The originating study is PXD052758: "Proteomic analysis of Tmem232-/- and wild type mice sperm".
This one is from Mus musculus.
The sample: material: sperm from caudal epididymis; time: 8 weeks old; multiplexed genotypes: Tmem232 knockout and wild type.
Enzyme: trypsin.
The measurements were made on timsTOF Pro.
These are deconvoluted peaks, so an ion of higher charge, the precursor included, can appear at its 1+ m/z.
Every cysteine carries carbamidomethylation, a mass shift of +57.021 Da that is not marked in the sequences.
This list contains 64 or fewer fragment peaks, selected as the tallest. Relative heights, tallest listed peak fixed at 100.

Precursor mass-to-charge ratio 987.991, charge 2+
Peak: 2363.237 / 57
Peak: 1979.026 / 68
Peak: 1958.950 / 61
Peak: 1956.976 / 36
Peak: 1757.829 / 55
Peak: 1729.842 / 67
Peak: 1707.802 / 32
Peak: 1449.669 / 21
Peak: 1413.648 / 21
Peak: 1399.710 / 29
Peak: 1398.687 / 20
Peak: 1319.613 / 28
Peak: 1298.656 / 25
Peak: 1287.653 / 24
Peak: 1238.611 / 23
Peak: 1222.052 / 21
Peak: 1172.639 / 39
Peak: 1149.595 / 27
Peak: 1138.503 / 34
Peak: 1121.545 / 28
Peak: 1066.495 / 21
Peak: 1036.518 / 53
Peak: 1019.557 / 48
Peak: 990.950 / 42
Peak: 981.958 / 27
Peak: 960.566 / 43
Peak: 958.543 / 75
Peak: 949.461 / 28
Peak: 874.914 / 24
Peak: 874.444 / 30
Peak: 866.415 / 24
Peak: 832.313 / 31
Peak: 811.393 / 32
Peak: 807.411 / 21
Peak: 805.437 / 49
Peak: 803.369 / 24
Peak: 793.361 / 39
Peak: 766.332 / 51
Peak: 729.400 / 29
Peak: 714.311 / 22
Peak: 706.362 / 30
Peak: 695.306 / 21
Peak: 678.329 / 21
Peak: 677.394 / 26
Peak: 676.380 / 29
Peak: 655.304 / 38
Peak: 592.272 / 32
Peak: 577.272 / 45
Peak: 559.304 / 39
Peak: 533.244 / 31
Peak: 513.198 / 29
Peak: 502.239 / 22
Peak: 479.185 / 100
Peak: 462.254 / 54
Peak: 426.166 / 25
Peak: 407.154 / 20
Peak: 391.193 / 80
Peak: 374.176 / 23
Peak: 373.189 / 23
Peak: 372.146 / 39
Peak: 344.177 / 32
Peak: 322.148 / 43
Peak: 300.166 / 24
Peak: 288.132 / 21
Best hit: NIYWTDYTLETIEVSK
Estimated probability: 99%
Formula: C91H135N19O30
Calculated mass: 1973.9622 Da
Share of listed intensity explained: 23%
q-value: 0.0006
Protein match: Low-density lipoprotein receptor-related protein 2 (Lrp2, A2ARV4)
Taxon: Mus musculus
Precursor neutral mass: 1973.967 Da
Residues the ladder does not order: N1-Y3, T8-L9, T11-I12, E13-K16
Fragment assignments:
Peak: 2363.237 / 57 <n/a>
Peak: 1979.026 / 68 <n/a>
Peak: 1958.950 / 61 <n/a>
Peak: 1956.976 / 36 <n/a>
Peak: 1757.829 / 55 <n/a>
Peak: 1729.842 / 67 <y14-H2O>
Peak: 1707.802 / 32 <n/a>
Peak: 1449.669 / 21 <n/a>
Peak: 1413.648 / 21 <n/a>
Peak: 1399.710 / 29 <n/a>
Peak: 1398.687 / 20 <y12>
Peak: 1319.613 / 28 <n/a>
Peak: 1298.656 / 25 <n/a>
Peak: 1287.653 / 24 <n/a>
Peak: 1238.611 / 23 <n/a>
Peak: 1222.052 / 21 <n/a>
Peak: 1172.639 / 39 <n/a>
Peak: 1149.595 / 27 <n/a>
Peak: 1138.503 / 34 <n/a>
Peak: 1121.545 / 28 <n/a>
Peak: 1066.495 / 21 <n/a>
Peak: 1036.518 / 53 <n/a>
Peak: 1019.557 / 48 <y9>
Peak: 990.950 / 42 <n/a>
Peak: 981.958 / 27 <n/a>
Peak: 960.566 / 43 <n/a>
Peak: 958.543 / 75 <n/a>
Peak: 949.461 / 28 <n/a>
Peak: 874.914 / 24 <n/a>
Peak: 874.444 / 30 <n/a>
Peak: 866.415 / 24 <n/a>
Peak: 832.313 / 31 <n/a>
Peak: 811.393 / 32 <n/a>
Peak: 807.411 / 21 <n/a>
Peak: 805.437 / 49 <y7>
Peak: 803.369 / 24 <n/a>
Peak: 793.361 / 39 <b6>
Peak: 766.332 / 51 <n/a>
Peak: 729.400 / 29 <n/a>
Peak: 714.311 / 22 <n/a>
Peak: 706.362 / 30 <n/a>
Peak: 695.306 / 21 <n/a>
Peak: 678.329 / 21 <b5>
Peak: 677.394 / 26 <n/a>
Peak: 676.380 / 29 <y6>
Peak: 655.304 / 38 <n/a>
Peak: 592.272 / 32 <n/a>
Peak: 577.272 / 45 <b4>
Peak: 559.304 / 39 <n/a>
Peak: 533.244 / 31 <n/a>
Peak: 513.198 / 29 <n/a>
Peak: 502.239 / 22 <n/a>
Peak: 479.185 / 100 <n/a>
Peak: 462.254 / 54 <y4>
Peak: 426.166 / 25 <n/a>
Peak: 407.154 / 20 <n/a>
Peak: 391.193 / 80 <b3>
Peak: 374.176 / 23 <b3-NH3>
Peak: 373.189 / 23 <b3-H2O>
Peak: 372.146 / 39 <n/a>
Peak: 344.177 / 32 <int TLE>
Peak: 322.148 / 43 <n/a>
Peak: 300.166 / 24 <n/a>
Peak: 288.132 / 21 <n/a>